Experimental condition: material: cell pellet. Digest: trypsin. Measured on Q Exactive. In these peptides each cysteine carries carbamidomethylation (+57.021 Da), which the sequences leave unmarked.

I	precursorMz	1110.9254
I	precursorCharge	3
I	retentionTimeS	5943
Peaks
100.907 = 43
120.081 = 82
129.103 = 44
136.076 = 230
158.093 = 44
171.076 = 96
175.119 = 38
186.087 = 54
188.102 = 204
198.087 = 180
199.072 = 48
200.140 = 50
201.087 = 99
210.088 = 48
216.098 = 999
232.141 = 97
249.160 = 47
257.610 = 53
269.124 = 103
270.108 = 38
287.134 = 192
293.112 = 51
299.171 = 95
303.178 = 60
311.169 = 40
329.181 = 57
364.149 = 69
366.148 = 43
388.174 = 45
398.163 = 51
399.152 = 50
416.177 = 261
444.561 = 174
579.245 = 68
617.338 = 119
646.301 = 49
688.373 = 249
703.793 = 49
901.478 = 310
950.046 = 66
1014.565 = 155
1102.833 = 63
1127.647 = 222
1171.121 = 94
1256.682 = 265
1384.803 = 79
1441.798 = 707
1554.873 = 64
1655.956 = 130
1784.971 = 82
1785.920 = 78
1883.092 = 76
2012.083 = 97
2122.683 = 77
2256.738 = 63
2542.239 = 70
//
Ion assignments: 216.098 b2, 1441.798 y14, 901.478 y9, 1256.682 y12, 416.177 b4, 688.373 y7, 136.076 Imm-Y, 1127.647 y11, 188.102 a2, 287.134 b3, 198.087 b2-H2O, 1014.565 y10, 1655.956 y16, 617.338 y6, 269.124 b3-H2O, 201.087 int AE, 232.141 y2, 299.171 int LAN, 1171.121 y22++, 1784.971 y17, 1384.803 y13, 364.149 int AEY, 579.245 b5, 1554.873 y15, 303.178 y3, 329.181 int NIT, 186.087 int AN, 293.112 int EY, 398.163 b4-H2O, 399.152 b4-NH3, 199.072 b2-NH3, 158.093 y1-NH3, 311.169 int NIT-H2O, 175.119 y1, 270.108 b3-NH3
Peptide matches:
- NTAEYLANITNIDLETLGKELLNVASNIAGR [99%]
PTMs: none; Molecular formula: C144H240N40O50; Monoisotopic mass: 3329.7467 Da; Precursor mass error: +2.3 ppm; Bonds covered: 19 of 30; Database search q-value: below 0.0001; Observed mass: 3329.754 Da